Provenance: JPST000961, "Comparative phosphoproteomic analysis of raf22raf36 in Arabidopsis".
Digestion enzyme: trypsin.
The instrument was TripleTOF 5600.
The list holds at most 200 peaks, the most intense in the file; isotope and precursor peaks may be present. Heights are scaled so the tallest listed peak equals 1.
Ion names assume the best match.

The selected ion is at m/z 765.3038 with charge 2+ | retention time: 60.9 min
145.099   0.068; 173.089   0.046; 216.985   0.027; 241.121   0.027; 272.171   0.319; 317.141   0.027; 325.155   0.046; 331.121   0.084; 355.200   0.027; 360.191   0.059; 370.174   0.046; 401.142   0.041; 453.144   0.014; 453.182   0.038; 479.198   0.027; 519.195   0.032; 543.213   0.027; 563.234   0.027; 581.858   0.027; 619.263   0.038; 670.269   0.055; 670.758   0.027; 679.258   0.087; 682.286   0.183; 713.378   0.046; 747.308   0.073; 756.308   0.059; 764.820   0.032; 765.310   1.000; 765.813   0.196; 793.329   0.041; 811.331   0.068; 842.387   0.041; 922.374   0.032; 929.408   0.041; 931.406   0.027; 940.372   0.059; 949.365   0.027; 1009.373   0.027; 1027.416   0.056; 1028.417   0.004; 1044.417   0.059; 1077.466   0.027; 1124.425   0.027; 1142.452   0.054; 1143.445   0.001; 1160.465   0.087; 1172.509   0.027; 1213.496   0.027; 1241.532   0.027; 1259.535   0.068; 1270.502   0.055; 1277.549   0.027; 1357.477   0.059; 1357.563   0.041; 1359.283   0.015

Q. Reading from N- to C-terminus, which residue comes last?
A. That is arginine (R).

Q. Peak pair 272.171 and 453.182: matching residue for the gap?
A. That is a gap of 181.011, so it matches threonine (T) with phosphorylation (residue mass 181.014).

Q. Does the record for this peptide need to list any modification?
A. Yep: phosphorylation on T12.

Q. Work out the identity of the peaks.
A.
y2+ +PR: 272.171
y3+ +T[+79.9663]: 453.182
y5+ +TQ: 682.286
y6+ +E: 811.331
y7+ +E: 940.372
y8+ +S: 1027.416
y9+ +D: 1142.452
y10+ +A: 1213.496
y11+ +G: 1270.502
y12++ +S: 679.258
b2+ +TA: 173.089
b4+ +SG: 317.141
b10+: 949.365
y3-H3PO4+: 355.200
y4-H2O+: 563.234
y6-H2O+: 793.329
y7-H3PO4+: 842.387
y7-H2O+: 922.374
y9-H2O+: 1124.425
y11-H3PO4+: 1172.509
y12-H3PO4+: 1259.535
y12-H2O++: 670.269
y12-NH3++: 670.758
b5-H2O+: 370.174
b12-H3PO4+: 1160.465
a2+: 145.099
precursor-H2O++: 756.308
precursor++: 765.310
int SGAD: 331.121
precursor++ 13C: 765.813
y8+ 13C: 1028.417

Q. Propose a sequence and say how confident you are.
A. TASGADSEETQT[+79.9663]PR (prob. 90%)

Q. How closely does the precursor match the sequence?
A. From the calculated m/z, 765.3094, an error of -7.3 ppm follows.